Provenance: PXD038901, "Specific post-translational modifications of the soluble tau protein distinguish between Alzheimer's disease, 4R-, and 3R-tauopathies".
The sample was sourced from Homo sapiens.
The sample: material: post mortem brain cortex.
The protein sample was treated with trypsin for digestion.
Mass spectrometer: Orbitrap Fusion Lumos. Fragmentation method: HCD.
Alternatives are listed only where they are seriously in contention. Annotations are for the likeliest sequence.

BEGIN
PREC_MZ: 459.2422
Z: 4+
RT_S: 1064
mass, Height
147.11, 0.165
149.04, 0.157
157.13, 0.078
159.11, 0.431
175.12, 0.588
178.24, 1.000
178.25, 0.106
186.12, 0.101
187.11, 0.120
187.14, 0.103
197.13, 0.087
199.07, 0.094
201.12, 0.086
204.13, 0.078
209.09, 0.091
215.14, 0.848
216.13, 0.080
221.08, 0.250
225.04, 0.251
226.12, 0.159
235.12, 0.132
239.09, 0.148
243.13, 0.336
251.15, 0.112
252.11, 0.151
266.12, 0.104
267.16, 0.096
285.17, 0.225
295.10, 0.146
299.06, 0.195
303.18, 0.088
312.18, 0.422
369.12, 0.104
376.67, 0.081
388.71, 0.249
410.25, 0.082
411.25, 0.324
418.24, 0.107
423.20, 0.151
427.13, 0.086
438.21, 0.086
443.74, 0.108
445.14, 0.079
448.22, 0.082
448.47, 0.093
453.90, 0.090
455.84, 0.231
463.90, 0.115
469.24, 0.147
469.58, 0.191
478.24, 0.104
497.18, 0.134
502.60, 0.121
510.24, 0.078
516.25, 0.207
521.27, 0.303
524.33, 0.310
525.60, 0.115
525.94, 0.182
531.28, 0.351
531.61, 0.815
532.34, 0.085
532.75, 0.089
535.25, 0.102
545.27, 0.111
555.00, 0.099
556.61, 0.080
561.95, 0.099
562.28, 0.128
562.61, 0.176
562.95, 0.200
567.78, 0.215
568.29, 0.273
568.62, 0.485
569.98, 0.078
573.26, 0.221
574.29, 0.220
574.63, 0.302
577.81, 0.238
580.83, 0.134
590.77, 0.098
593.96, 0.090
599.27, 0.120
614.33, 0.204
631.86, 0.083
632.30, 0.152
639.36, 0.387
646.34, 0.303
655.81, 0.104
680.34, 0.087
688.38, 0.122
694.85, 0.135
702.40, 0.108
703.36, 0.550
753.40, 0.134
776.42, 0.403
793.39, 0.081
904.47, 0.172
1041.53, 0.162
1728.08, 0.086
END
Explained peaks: 175.12 [y1], 312.18 [y2], 411.25 [y3], 524.33 [y4], 639.36 [y5], 776.42 [y6], 388.71 [y6 2+], 904.47 [y7], 1041.53 [y8], 521.27 [y8 2+], 577.81 [y9 2+], 646.34 [y10 2+], 703.36 [y11 2+], 469.24 [y11 3+], 531.28 [y13 3+], 574.29 [y14 3+], 243.13 [b2], 680.34 [b6], 655.81 [b11 2+], 443.74 [y7-H2O 2+], 694.85 [y11-NH3 2+], 215.14 [a2], 438.21 [internal SVNH], 469.58 [y11 3+ 13C], 574.63 [y14 3+ 13C]
What it could be:
- LESVNHIHQHDIVHR, probability 0.99
Formula: C79H124N28O23; Calculated mass: 1832.9394 Da; Precursor mass error: +0.2 ppm; Intensity explained: 38%; Taxon: Homo sapiens; Neutral mass: 1832.940 Da; Specificity: one end was not made by the enzyme; Residues the ladder does not order: S3-V4